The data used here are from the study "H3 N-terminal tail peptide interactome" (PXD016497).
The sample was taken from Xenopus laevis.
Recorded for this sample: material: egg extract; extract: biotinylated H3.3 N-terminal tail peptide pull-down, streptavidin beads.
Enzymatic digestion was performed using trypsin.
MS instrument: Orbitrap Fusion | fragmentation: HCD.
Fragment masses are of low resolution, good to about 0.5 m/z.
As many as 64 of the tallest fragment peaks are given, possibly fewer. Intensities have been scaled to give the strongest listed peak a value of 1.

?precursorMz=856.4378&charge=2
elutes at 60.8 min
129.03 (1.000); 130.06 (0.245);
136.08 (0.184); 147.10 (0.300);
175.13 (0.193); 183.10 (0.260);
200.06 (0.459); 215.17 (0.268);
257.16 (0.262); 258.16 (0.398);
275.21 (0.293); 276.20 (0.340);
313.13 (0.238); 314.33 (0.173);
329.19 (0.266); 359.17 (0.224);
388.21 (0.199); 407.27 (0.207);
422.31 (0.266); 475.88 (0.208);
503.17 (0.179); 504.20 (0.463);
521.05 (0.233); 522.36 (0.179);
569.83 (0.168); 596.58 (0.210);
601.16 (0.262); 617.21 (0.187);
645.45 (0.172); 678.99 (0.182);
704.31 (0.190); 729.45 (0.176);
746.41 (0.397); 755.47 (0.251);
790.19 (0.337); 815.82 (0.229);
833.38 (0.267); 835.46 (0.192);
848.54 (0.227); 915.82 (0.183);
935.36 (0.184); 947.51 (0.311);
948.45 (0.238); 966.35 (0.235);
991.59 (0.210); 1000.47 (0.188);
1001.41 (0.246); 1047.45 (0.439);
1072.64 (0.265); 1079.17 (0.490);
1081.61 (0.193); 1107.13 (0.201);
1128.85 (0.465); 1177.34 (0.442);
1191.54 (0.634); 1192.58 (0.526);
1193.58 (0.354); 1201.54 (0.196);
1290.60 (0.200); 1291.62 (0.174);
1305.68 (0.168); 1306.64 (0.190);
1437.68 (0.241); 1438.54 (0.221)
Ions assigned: y1 = 147.10, y2 = 275.21, y3 = 422.31, y6 = 746.41, y7 = 833.38, y8 = 947.51, y10 = 1191.54, y10(2+) = 596.58, y11 = 1305.68, b2 = 276.20, b3 = 407.27, b4 = 521.05, b8 = 966.35, b10 = 1177.34, b11 = 1290.60, b12 = 1437.68, y1-H2O = 129.03, y2-H2O = 257.16, y6-NH3 = 729.45, b2-H2O = 258.16, b4-H2O = 503.17, b4-NH3 = 504.20, b5-NH3 = 601.16, y10 isotope = 1192.58, b11 isotope = 1291.62, b12 isotope = 1438.54
Ranked matches: {"KFMNPFNSPNLFQK": "firm"}
Molecular formula: C80H118N20O20S
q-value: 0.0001
Measured neutral mass: 1710.861 Da